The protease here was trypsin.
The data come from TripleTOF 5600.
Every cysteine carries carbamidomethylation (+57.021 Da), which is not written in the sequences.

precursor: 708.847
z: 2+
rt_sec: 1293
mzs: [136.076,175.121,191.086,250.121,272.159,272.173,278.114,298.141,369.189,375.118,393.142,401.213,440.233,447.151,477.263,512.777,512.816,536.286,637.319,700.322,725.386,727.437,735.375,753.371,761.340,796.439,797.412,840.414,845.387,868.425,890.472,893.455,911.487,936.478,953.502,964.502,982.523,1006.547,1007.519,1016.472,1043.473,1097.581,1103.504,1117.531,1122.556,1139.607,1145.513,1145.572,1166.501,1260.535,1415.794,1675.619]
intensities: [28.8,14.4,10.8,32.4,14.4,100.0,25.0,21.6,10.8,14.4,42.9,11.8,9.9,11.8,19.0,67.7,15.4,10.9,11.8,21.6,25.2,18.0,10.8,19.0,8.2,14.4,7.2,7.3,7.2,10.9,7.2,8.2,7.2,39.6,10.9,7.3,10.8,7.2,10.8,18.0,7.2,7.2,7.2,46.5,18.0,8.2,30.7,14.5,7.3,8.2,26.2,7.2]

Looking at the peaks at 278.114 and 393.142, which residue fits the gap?
The peaks are 115.028 apart, matching aspartate (D) with residue mass 115.027.

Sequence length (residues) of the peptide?
12 residues.

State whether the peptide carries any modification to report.
No, none to report.

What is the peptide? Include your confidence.
1) NYDAPEAVREPR (0.99)

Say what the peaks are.
136.076 → imm. Y
175.121 → y(1)
250.121 → a(2)
272.173 → y(2)
278.114 → b(2)
298.141 → internal APE
393.142 → b(3)
401.213 → y(3)
447.151 → b(4)-NH3
477.263 → y(8)^2
512.777 → y(9)^2
700.322 → parent-NH3^2
936.478 → y(8)-NH3
953.502 → y(8)
1006.547 → y(9)-H2O
1007.519 → y(9)-NH3
1016.472 → b(9)
1117.531 → a(10)
1122.556 → y(10)-NH3
1145.513 → b(10)

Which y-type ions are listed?
y1, y2, y3, y8 and y9.

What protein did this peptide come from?
85/88 kDa calcium-independent phospholipase A2 (Pla2g6, P97819), residues 602 to 613.

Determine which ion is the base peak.
Ion: y(2). m/z: 272.173. Corresponds to the last 2 residues (PR), charge 1+.

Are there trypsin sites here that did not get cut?
Cleavage did not occur after R9; the total is 1.